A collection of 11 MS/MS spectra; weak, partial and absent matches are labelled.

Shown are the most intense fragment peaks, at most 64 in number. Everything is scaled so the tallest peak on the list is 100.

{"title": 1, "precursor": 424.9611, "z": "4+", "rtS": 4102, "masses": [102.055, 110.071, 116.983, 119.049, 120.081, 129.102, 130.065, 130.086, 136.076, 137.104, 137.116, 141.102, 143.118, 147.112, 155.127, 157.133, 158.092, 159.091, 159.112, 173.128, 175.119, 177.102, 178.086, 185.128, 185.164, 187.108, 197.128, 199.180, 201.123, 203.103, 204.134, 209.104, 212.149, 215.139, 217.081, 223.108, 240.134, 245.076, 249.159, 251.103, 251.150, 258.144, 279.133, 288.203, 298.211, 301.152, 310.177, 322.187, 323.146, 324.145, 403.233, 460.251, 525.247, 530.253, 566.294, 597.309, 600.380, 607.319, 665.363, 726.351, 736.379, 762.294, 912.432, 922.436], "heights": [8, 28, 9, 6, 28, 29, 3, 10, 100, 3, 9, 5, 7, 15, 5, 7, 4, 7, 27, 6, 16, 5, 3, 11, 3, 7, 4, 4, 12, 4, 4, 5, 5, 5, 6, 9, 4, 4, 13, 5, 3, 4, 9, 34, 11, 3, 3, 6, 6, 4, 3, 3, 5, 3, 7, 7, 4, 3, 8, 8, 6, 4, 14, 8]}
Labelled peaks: y1 = 175.12 | y2 = 288.20 | y3 = 403.23 | y4 = 460.25 | y5 = 597.31 | y6 = 726.35 | y7 = 912.43 | y8²⁺ = 525.25 | y1-NH3 = 158.09 | a2 = 249.16 | SVN internal = 301.15 | NAH internal = 323.15 | imm. E = 102.06 | imm. H = 110.07 | imm. Y = 136.08 | imm. W = 159.09
Best match: IYSVNAHWEHGDLR
Certainty: almost certain
Other candidates: none found
Error: +2.1 ppm
Order not fixed by the main ion series: I1-A6

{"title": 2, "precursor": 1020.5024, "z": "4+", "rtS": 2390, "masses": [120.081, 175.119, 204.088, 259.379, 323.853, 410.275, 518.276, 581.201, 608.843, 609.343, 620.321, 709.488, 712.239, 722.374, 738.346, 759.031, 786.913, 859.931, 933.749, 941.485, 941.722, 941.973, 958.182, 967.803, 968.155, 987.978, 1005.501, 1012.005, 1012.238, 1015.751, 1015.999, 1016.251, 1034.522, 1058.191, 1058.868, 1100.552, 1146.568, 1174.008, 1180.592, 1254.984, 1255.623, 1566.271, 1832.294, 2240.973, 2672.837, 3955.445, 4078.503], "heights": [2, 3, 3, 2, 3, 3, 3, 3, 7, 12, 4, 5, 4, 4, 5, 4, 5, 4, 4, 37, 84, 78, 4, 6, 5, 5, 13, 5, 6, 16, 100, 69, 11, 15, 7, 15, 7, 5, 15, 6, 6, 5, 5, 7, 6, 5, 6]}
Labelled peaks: y1 = 175.12 | y10²⁺ = 609.34 | y13²⁺ = 786.91 | y17²⁺ = 1005.50 | y25³⁺ = 967.80 | y27³⁺ = 1034.52 | y28³⁺ = 1058.19 | y30³⁺ = 1146.57 | y33⁴⁺ = 941.72 | prec-H2O⁴⁺ = 1016.00 | prec-NH3⁴⁺ = 1016.25 | y33⁴⁺ iso1 = 941.97
Best match: EWPQTHQASISYTGPTERPPNEPEETPVQ[Deamidated]RPSLYR
Certainty: about even
Other candidates: EWPQTHQASISYTGPTERPPNEPEETPVQRPSLYR with an M+1 precursor (less likely); EWPQTHQASISYTGPTERPPN[Deamidated]EPEETPVQRPSLYR (less likely)

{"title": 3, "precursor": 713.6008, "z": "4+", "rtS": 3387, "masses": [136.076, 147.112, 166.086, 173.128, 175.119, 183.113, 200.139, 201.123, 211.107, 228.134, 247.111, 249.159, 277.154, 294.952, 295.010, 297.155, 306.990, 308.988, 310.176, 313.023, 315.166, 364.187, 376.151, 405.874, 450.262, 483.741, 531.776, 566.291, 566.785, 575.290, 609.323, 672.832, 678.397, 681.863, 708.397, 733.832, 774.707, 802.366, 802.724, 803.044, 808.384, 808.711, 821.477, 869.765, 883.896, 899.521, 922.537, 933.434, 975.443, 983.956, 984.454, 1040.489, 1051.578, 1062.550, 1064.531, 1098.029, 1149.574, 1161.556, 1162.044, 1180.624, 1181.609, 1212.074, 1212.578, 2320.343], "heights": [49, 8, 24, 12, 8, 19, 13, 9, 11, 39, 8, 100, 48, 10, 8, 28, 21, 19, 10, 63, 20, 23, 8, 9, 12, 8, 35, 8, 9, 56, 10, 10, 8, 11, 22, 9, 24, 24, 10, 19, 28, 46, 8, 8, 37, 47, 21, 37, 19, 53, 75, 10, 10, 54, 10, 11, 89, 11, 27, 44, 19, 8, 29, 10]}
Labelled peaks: y1 = 175.12 | y7²⁺ = 483.74 | y11²⁺ = 733.83 | y12²⁺ = 802.37 | y13²⁺ = 883.90 | y14²⁺ = 933.43 | y15²⁺ = 983.96 | y16²⁺ = 1040.49 | y19²⁺ = 1161.56 | y19³⁺ = 774.71 | y20²⁺ = 1212.07 | y20³⁺ = 808.38 | b2 = 228.13 | b3 = 315.17 | y15-NH3²⁺ = 975.44 | b2-NH3 = 211.11 | b3-H2O = 297.16 | a2 = 200.14 | TVY internal = 364.19 | imm. Y = 136.08 | y15²⁺ iso1 = 984.45 | y20²⁺ iso1 = 1212.58
Best match: INSLTGANITVYHTFHDEVDEYRR with an M+1 precursor
Certainty: highly likely
Other candidates: INSLTGAN[Deamidated]ITVYHTFHDEVDEYRR (less likely)
The 1 Da shift has two readings: isotope or deamidation.
Order not fixed by the main ion series: I1-N2, G6-N8, T14-D17, E18-R23

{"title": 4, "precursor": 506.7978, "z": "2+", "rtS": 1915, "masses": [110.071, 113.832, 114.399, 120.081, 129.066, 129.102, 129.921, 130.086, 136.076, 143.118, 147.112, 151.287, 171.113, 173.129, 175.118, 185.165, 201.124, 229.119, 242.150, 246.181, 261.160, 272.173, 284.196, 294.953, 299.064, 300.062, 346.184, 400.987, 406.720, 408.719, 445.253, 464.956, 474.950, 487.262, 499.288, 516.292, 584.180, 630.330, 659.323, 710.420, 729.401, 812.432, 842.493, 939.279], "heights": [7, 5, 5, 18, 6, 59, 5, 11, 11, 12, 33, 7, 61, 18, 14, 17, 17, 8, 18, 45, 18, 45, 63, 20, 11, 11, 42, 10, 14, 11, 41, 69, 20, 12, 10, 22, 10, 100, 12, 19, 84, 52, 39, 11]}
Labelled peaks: y1 = 175.12 | y3 = 346.18 | y4 = 445.25 | y5 = 516.29 | y6 = 630.33 | y7 = 729.40 | y8 = 842.49 | b2 = 171.11 | b3 = 284.20 | a2 = 143.12
Best match: VAIVNAVGNR
Certainty: almost certain
Other candidates: none found
Error: -1.5 ppm
Order not fixed by the main ion series: V1-A2, G8-N9

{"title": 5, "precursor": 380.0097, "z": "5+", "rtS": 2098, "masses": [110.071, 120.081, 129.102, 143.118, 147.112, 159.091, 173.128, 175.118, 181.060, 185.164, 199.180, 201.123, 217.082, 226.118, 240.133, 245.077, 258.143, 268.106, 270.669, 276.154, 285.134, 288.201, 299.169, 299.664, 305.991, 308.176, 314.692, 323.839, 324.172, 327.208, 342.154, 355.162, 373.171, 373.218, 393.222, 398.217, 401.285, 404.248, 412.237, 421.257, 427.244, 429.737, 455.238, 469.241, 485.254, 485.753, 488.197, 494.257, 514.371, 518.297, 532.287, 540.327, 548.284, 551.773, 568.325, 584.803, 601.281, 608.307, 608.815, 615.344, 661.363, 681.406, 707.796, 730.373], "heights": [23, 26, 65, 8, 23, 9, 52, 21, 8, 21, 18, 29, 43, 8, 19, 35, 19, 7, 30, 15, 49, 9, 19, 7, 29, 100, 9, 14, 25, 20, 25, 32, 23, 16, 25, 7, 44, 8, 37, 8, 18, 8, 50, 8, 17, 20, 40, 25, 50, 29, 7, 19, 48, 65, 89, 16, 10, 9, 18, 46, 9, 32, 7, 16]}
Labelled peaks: y1 = 147.11 | y2 = 276.15 | y3 = 404.25 | y4 = 518.30 | y5 = 615.34 | y5²⁺ = 308.18 | y6 = 730.37 | y7²⁺ = 429.74 | y8²⁺ = 494.26 | y9²⁺ = 551.77 | y10²⁺ = 608.31 | b3 = 398.22 | b4 = 455.24 | b5 = 568.33 | b6 = 681.41 | y1-H2O = 129.10 | y2-H2O = 258.14 | y5-H2O²⁺ = 299.17 | y5-NH3²⁺ = 299.66 | y8-H2O²⁺ = 485.25 | a4 = 427.24 | a5 = 540.33 | FHG internal = 342.15 | DEK-H2O internal = 355.16 | DEK internal = 373.17 | HGIL internal = 421.26 | PNKE internal = 469.24 | DEKD internal = 488.20 | imm. H = 110.07 | imm. F = 120.08 | y8-H2O²⁺ iso1 = 485.75
Best match: IFHGILIDEKDPNKEK
Certainty: almost certain
Other candidates: none found
Error: -1.7 ppm
Order not fixed by the main ion series: I1-H3

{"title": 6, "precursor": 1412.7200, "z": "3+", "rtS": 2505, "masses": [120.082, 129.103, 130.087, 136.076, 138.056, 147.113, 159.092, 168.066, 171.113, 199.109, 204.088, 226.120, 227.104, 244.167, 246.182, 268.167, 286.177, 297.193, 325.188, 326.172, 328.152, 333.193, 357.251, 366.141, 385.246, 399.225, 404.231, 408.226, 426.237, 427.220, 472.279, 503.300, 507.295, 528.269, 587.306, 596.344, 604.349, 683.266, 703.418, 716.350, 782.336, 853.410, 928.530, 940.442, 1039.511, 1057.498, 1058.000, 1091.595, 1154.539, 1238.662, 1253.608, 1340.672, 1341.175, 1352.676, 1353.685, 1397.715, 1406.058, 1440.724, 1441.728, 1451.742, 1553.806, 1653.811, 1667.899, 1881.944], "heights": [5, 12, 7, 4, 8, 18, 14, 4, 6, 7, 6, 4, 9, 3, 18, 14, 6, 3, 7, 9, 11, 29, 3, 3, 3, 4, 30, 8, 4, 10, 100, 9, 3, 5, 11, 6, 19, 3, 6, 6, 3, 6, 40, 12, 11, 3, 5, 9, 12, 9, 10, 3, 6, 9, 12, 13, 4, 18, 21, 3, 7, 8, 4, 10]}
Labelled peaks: y1 = 147.11 | y2 = 333.19 | y3 = 404.23 | y4 = 503.30 | y5 = 604.35 | y6 = 703.42 | y9 = 928.53 | y10 = 1091.60 | y11 = 1238.66 | y12 = 1353.69 | y13 = 1440.72 | y14 = 1553.81 | y1-H2O = 129.10 | y1-NH3 = 130.09 | PGA internal = 226.12 | ATL-H2O internal = 268.17 | ATL internal = 286.18 | PGAV internal = 325.19 | ATLV internal = 385.25 | PTVT internal = 399.23 | PGAVT internal = 426.24 | imm. F = 120.08 | imm. Y = 136.08 | imm. W = 159.09 | y13 iso1 = 1441.73
Best match: AN[Deamidated]PTVTLFPPSSEELQANKATLVC[Carbamidomethyl]LISDFYPGAVTVAWK
Certainty: less likely
Other candidates: ANPTVTLFPPSSEELQAN[Deamidated]KATLVC[Carbamidomethyl]LISDFYPGAVTVAWK (less likely); ANPTVTLFPPSSEELQ[Deamidated]ANKATLVC[Carbamidomethyl]LISDFYPGAVTVAWK (less likely); ANPTVTLFPPSSEELQANKATLVC[Carbamidomethyl]LISDFYPGAVTVAWK with an M+1 precursor (less likely)

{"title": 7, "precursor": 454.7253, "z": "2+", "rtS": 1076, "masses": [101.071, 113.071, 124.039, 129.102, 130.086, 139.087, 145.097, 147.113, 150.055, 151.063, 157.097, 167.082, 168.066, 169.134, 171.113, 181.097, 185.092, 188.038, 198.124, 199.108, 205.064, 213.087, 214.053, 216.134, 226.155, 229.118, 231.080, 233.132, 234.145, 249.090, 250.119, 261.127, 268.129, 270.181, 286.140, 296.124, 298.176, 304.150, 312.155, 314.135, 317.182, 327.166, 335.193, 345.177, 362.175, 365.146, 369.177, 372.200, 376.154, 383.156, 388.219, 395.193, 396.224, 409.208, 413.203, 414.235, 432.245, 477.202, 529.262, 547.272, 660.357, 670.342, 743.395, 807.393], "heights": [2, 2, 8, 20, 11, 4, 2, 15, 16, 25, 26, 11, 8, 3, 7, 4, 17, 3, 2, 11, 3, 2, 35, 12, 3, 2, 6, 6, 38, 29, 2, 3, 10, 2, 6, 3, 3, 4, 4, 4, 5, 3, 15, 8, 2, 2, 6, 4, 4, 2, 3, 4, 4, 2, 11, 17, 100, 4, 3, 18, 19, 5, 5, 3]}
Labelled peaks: y1 = 147.11 | y2 = 234.15 | y3 = 335.19 | y4 = 432.25 | y5 = 547.27 | y6 = 660.36 | y7 = 807.39 | b2 = 249.09 | b3 = 362.18 | b4 = 477.20 | y1-H2O = 129.10 | y1-NH3 = 130.09 | y2-H2O = 216.13 | y3-H2O = 317.18 | y4-H2O = 414.24 | y5-H2O = 529.26 | y7-CH4SO = 743.40 | y7-H2O²⁺ = 395.19 | b2-CH4SO = 185.09 | b2-H2O = 231.08 | b3-CH4SO = 298.18 | b4-CH4SO = 413.20 | PT-CO internal = 171.11 | PT-H2O internal = 181.10 | PT internal = 199.11 | DP internal = 213.09 | ID internal = 229.12 | M[Oxidation]I-CO internal = 233.13 | M[Oxidation]I internal = 261.13 | PTS-H2O internal = 268.13 | PTS internal = 286.14 | DPT-H2O internal = 296.12 | DPT internal = 314.14 | M[Oxidation]ID internal = 376.15
Best match: TM[Oxidation]IDPTSK
Certainty: almost certain
Other candidates: none found
Error: +4.4 ppm
Order not fixed by the main ion series: none

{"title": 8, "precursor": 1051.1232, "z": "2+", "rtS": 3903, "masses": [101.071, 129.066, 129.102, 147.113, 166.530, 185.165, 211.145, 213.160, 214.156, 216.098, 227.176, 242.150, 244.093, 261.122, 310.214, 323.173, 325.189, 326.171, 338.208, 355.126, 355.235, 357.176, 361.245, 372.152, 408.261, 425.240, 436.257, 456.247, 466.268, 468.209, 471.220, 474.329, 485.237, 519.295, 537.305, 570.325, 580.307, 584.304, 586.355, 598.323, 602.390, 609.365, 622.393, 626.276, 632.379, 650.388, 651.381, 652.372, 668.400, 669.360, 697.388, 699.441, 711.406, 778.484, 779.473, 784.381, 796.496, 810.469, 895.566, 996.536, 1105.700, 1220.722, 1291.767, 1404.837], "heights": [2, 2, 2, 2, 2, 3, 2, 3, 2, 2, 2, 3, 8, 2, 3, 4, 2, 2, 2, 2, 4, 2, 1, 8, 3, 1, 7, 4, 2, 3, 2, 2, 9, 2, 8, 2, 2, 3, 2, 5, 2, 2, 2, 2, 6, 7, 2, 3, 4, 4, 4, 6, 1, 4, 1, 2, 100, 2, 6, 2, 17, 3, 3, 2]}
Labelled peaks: y1 = 147.11 | y3 = 361.25 | y4 = 474.33 | y5 = 602.39 | y6 = 699.44 | y7 = 796.50 | y8 = 895.57 | y10 = 1105.70 | y11 = 1220.72 | y12 = 1291.77 | y13 = 1404.84 | b2 = 213.16 | b4 = 456.25 | b5 = 584.30 | b6 = 697.39 | b7 = 810.47 | b9 = 996.54 | y1-H2O = 129.10 | y7-H2O = 778.48 | y7-NH3 = 779.47 | a2 = 185.17 | PL internal = 211.15 | QL-CO internal = 214.16 | N[Deamidated]Q-CO internal = 216.10 | LL internal = 227.18 | QL internal = 242.15 | N[Deamidated]Q internal = 244.09 | PLV internal = 310.21 | PPQ internal = 323.17 | DPL internal = 326.17 | QLL internal = 355.24 | N[Deamidated]QQ internal = 372.15 | DPLV internal = 425.24 | PPQL internal = 436.26 | VN[Deamidated]QQ internal = 471.22 | N[Deamidated]QQL internal = 485.24 | PPQLT internal = 537.31 | PLVPPQ internal = 632.38 | PPQLTI internal = 650.39 | imm. Q = 101.07
Best match: LVN[Deamidated]QQLLADPLVPPQLTIK
Certainty: about even
Other candidates: LVNQ[Deamidated]QLLADPLVPPQLTIK (about even)
Positional isomers that this scan does not fully resolve.

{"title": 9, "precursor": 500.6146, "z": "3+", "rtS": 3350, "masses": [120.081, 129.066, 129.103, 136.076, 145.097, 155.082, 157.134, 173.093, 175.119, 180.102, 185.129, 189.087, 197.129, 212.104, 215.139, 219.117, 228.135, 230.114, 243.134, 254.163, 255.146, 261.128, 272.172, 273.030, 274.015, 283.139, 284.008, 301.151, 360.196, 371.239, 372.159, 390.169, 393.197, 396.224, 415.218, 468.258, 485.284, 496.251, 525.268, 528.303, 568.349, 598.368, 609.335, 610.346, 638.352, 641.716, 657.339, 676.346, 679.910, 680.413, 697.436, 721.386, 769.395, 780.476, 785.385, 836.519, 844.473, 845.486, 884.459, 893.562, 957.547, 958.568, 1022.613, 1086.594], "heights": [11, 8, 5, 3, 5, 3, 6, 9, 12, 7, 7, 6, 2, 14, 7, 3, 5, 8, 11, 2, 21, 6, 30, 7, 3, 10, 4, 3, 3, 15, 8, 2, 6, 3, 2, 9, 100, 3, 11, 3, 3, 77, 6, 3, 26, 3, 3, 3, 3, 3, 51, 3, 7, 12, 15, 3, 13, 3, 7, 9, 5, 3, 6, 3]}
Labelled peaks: y1 = 175.12 | y2 = 272.17 | y3 = 371.24 | y4 = 485.28 | y5 = 598.37 | y6 = 697.44 | y7 = 844.47 | y9 = 1086.59 | b2 = 129.07 | b3 = 230.11 | b4 = 301.15 | y2-H2O = 254.16 | y2-NH3 = 255.15 | y4-NH3 = 468.26 | y6-NH3 = 680.41 | y7-CH4SO = 780.48 | y8-CH4SO = 893.56 | b3-H2O = 212.10 | b4-H2O = 283.14 | b5-H2O = 396.22 | b6-H2O = 525.27 | b7-H2O = 638.35 | b8-H2O = 785.39 | b9-H2O = 884.46 | AT-CO internal = 145.10 | AT-H2O internal = 155.08 | AL-CO internal = 157.13 | AT internal = 173.09 | AL internal = 185.13 | VP internal = 197.13 | LE-CO internal = 215.14 | LN internal = 228.14 | LE internal = 243.13 | LM[Oxidation] internal = 261.13 | LM[Oxidation]V internal = 360.20 | ELM[Oxidation]-H2O internal = 372.16 | ELM[Oxidation] internal = 390.17 | TALE internal = 415.22
Best match: GATALELM[Oxidation]VLNVPR
Certainty: almost certain
Other candidates: none found
Error: +2.8 ppm
Order not fixed by the main ion series: G1-A2, E6-L7

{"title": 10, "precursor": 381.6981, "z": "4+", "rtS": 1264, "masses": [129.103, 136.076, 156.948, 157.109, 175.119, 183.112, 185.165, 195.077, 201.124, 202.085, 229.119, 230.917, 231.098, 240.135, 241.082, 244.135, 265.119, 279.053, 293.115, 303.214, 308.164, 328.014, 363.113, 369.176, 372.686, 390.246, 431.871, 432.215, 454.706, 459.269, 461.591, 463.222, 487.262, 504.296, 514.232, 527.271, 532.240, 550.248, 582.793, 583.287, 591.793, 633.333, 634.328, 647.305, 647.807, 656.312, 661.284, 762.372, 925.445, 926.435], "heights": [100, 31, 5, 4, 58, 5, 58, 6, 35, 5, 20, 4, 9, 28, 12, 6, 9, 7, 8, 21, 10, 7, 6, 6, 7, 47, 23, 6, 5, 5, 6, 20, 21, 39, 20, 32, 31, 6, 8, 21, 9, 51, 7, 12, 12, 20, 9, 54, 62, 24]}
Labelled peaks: y1 = 175.12 | y2 = 303.21 | y3 = 390.25 | y4 = 504.30 | y5 = 633.33 | y6 = 762.37 | y7 = 925.45 | y7²⁺ = 463.22 | y8²⁺ = 527.27 | y9²⁺ = 591.79 | y10²⁺ = 656.31 | y1-H2O = 157.11 | y4-NH3 = 487.26 | y4-NH3²⁺ = 244.14 | y5-H2O²⁺ = 308.16 | y6-H2O²⁺ = 372.69 | y7-NH3²⁺ = 454.71 | y9-H2O²⁺ = 582.79 | y10-H2O²⁺ = 647.31 | y10-NH3²⁺ = 647.81 | a2 = 185.17 | VE-CO internal = 201.12 | VE internal = 229.12 | YE-CO internal = 265.12 | YE internal = 293.12 | EEKY internal = 550.25 | imm. Y = 136.08
Best match: IVEEKYEENSKR
Certainty: almost certain
Other candidates: none found
Error: +0.4 ppm
Order not fixed by the main ion series: I1-V2

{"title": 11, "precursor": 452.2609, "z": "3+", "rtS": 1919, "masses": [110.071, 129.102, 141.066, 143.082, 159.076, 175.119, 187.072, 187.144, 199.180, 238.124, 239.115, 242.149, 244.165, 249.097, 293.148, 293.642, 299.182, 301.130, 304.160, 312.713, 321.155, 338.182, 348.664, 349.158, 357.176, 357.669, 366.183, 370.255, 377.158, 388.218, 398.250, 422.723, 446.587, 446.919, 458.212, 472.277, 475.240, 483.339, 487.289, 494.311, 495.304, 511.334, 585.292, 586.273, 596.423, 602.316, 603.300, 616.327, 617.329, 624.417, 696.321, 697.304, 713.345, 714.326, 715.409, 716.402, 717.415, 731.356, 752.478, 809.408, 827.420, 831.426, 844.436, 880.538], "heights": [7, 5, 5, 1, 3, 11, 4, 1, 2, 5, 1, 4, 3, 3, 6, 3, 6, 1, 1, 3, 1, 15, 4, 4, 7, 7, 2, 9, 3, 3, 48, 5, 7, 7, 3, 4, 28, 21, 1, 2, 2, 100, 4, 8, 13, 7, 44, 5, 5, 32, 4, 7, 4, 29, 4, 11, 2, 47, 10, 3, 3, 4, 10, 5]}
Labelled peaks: y1 = 175.12 | y2 = 338.18 | y3 = 475.24 | y3²⁺ = 238.12 | y4 = 603.30 | y5 = 731.36 | y5²⁺ = 366.18 | y6 = 844.44 | y6²⁺ = 422.72 | b3 = 299.18 | b4 = 398.25 | b5 = 511.33 | b6 = 624.42 | b6²⁺ = 312.71 | b7 = 752.48 | b8 = 880.54 | y2-NH3 = 321.16 | y3-NH3 = 458.21 | y4-H2O = 585.29 | y4-NH3 = 586.27 | y4-NH3²⁺ = 293.64 | y5-NH3 = 714.33 | y5-NH3²⁺ = 357.67 | y6-NH3 = 827.42 | b5-NH3 = 494.31 | a4 = 370.26 | a5 = 483.34 | a6 = 596.42 | prec-NH3³⁺ = 446.59 | AA internal = 143.08 | IQ internal = 242.15 | HY internal = 301.13 | imm. H = 110.07 | prec-NH3³⁺ iso1 = 446.92
Best match: RAAVLIQQHYR
Certainty: almost certain
Other candidates: none found
Error: -1.5 ppm
Order not fixed by the main ion series: R1-A3

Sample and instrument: The material is from Homo sapiens. Digest: trypsin. Fragmentation by HCD.